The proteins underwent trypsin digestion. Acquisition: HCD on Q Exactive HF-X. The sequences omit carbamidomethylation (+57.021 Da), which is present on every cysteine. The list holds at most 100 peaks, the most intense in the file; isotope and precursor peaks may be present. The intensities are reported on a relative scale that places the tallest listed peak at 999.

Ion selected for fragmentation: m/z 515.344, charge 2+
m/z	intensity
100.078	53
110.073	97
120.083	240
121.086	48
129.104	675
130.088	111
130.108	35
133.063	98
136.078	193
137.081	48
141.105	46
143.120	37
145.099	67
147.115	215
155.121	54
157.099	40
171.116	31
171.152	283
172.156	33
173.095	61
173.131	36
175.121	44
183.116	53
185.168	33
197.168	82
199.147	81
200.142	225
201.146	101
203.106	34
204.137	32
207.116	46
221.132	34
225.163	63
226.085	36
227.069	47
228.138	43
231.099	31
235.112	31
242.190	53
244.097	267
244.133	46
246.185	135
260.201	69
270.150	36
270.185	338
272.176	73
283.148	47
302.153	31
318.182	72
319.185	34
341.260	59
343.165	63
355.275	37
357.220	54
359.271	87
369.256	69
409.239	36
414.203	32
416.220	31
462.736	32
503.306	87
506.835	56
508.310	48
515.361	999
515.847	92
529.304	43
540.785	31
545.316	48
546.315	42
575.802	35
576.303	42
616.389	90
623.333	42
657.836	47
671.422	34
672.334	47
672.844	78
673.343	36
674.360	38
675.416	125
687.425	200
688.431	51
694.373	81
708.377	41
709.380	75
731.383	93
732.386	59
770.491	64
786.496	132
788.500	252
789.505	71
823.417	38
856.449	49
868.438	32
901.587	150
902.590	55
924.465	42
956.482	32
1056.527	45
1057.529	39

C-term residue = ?
Lysine, K.

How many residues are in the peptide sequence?
Peptide length = 9 residues.

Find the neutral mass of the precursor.
1028.673 Da [(m/z − 1.00728) × 2].

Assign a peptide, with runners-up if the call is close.
1) KLITTNVLK (confidence 0.99)

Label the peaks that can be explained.
y1-18 at 129.10, b5-18^2 at 270.19, y7 at 788.50, y1 at 147.12, y8 at 901.59, y6 at 675.42, y1-17 at 130.09, y3 at 359.27, y7 iso1 at 789.51, y2 at 260.20, b7 at 770.49, b2-17 at 225.16, y3-18 at 341.26, parent-17^2 at 506.84, y8 iso1 at 902.59, b2 at 242.19, b3 at 355.28, y1-18 iso1 at 130.11, b6 at 671.42, int. TTNV at 416.22
Looks chimeric with: DQVAITAGVR [z=2] - y1 at 175.12, b2 at 244.10, b3 at 343.17, b4 at 414.20, y6 at 616.39, y7 at 687.43, y8 at 786.50